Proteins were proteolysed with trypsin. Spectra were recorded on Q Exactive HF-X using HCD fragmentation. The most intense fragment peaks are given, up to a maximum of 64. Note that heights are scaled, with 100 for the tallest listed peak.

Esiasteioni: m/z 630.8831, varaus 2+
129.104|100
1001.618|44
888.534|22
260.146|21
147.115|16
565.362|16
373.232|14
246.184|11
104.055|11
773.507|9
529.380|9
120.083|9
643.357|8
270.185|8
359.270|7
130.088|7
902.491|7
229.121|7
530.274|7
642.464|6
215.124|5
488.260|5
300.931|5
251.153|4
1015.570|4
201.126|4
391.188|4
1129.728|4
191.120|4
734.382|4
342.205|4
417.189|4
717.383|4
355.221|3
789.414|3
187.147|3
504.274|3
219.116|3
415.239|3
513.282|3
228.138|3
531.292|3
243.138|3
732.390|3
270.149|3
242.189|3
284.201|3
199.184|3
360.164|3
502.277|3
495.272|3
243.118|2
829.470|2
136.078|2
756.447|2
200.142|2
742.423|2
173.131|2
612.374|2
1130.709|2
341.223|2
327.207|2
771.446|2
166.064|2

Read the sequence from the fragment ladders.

Taking the precursor at m/z 630.8831 with its charge of 2+, we get a neutral mass of 1259.752 Da.

Start at 19.018 (water plus a proton) and follow the y series from the C-terminus:
y1 147.115: +128.097 = K
y2 246.184: +99.069 = V
y3 359.270: +113.086 = L/I
y5 529.380: +170.110 = a gap, perhaps A + V, or G + L/I
y6 642.464: +113.084 = L/I
y7 773.507: +131.043 = M
y8 888.534: +115.027 = D
y9 1001.618: +113.084 = L/I
Subtracting the last y ion from MH+: 259.14 = a gap, perhaps K + M

b ladder from the N-terminus, baseline proton = 1.007:
b2 260.146: +259.139 = a gap, perhaps K + M
b3 373.232: +113.086 = L/I
b4 488.260: +115.028 = D
b6 732.390: +244.130 = a gap, perhaps F + P, or L/I + M
b7 789.414: +57.024 = G
b8 902.491: +113.077 = L/I
MH+ minus water minus the last b ion: 340.26 = a gap, not read here

From these steps alone: {259.139}LDMLGLLVK. Each L may be isoleucine.

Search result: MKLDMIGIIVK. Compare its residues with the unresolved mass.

The gap of 259.139 is MK, calculated 259.135.
The peptide's calculated mass is 1259.735 Da.

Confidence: high, 99%
Assigned peaks: y1-18 at 129.104 | y9 at 1001.618 | y8 at 888.534 | b2 at 260.146 | y1 at 147.115 | y10^2 at 565.362 | b3 at 373.232 | y2 at 246.184 | immonium M at 104.055 | y7 at 773.507 | y5 at 529.380 | y3 at 359.270 | y1-17 at 130.088 | b8 at 902.491 | int(LD) at 229.121 | y6 at 642.464 | b4 at 488.260 | int(LD-28) at 201.126 | int(DMIG) at 417.189 | b3-18 at 355.221 | b7 at 789.414 | b6 at 732.390 | int(KL) at 242.189 | int(IGI) at 284.201 | int(LDM) at 360.164 | b2-17 at 243.118